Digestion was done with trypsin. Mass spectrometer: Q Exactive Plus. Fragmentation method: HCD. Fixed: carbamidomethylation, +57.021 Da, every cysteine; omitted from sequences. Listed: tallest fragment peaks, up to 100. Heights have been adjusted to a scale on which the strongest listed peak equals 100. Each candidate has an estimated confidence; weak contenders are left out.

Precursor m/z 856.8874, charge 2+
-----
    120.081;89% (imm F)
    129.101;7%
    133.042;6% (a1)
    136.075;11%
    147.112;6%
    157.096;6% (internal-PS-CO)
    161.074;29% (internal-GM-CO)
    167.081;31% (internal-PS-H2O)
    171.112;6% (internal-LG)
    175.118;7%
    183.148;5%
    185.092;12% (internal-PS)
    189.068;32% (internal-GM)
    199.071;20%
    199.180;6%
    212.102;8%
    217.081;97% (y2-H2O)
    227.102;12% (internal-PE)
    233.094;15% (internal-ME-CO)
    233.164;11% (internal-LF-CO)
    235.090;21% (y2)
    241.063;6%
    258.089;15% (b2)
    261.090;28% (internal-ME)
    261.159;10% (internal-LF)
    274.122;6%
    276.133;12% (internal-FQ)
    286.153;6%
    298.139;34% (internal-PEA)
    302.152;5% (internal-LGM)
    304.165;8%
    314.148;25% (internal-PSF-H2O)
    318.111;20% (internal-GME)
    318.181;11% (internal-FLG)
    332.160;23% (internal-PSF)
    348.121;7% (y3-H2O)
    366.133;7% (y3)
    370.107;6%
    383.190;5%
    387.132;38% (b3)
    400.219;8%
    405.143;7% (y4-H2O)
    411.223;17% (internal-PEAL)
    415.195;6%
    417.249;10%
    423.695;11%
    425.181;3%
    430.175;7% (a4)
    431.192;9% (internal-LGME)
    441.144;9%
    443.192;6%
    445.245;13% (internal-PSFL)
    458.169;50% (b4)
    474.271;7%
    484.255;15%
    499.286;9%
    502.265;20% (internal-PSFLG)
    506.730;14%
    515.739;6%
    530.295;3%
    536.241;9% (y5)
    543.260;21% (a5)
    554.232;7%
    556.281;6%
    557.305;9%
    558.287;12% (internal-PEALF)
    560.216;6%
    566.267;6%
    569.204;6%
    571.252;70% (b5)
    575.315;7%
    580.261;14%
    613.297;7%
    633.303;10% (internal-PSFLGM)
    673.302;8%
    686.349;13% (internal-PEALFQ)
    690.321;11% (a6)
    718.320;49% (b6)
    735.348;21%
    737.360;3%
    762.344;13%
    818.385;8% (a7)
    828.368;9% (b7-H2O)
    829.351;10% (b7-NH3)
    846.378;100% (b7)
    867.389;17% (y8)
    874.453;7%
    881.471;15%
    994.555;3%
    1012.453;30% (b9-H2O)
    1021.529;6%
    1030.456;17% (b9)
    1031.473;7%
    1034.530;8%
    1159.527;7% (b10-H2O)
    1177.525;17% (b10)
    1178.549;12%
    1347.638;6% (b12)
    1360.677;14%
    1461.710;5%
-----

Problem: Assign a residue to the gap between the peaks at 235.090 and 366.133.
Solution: Observed 131.043, residue mass 131.040, matched to methionine (M).

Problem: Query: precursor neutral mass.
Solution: 1711.760 Da, from (m/z − 1.00728) × 2.

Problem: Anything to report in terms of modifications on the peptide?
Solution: No, nothing to report.

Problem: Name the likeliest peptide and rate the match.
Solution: CPEALFQPSFLGMES (prob. 99%)